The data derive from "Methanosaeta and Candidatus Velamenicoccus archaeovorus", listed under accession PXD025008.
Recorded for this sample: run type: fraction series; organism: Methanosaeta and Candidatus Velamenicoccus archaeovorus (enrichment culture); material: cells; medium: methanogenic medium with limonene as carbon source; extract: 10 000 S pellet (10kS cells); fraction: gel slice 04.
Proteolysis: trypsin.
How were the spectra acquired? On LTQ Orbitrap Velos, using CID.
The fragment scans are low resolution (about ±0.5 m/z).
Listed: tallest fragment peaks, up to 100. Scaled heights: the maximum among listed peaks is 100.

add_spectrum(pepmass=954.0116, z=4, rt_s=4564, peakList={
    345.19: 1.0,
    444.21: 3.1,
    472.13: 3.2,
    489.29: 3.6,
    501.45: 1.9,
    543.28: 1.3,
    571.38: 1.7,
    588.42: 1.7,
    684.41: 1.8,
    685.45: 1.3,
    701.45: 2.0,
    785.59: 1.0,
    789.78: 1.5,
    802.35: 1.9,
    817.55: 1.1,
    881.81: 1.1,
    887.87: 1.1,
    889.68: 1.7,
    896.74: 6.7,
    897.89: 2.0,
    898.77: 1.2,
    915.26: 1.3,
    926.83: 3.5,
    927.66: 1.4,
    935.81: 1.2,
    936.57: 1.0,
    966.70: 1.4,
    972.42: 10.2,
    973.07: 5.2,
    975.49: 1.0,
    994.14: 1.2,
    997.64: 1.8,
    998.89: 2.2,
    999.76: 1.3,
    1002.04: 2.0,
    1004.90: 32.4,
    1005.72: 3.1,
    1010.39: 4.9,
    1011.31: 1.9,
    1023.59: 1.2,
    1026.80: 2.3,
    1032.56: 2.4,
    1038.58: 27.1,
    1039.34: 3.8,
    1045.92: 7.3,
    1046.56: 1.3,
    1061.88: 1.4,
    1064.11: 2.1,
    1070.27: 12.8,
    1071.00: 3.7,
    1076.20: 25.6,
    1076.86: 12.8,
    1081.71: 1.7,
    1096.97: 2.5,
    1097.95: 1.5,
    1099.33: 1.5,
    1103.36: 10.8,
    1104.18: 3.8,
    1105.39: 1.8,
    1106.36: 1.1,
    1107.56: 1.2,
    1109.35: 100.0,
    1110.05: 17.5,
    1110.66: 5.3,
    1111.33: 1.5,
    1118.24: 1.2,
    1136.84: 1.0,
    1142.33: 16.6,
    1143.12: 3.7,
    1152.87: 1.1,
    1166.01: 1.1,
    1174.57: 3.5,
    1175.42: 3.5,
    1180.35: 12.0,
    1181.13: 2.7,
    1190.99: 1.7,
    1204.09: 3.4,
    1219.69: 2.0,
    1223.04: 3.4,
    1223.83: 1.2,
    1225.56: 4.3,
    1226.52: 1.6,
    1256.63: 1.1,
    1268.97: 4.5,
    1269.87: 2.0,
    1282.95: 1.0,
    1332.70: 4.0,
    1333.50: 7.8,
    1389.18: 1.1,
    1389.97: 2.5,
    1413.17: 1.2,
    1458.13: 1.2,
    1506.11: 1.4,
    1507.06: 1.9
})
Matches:
1) FGANVVLTPHLGASTEEAQVNVAIEIAHQISDALLGK (prob. 99%)
Elemental formula: C169H274N46O54 | Calculated mass: 3812.0109 Da | Share of listed intensity explained: 65% | Backbone bonds with an ion: 13 of 36 | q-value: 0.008 | Neutral mass: 3812.017 Da
Identified fragments:
472.13 b5-NH3
489.29 b5
701.45 b7
896.74 y17^2
972.42 y28^3
1004.90 y29^3
1010.39 y19^2
1038.58 y30^3
1045.92 y20^2
1070.27 y31-H2O^3 or y31-NH3^3
1076.20 y31^3
1103.36 y32-H2O^3 or y32-NH3^3
1109.35 y32^3 or b22-H2O^2
1110.05 y21^2
1142.33 y33^3
1180.35 y34^3
1268.97 y24^2
1332.70 y26^2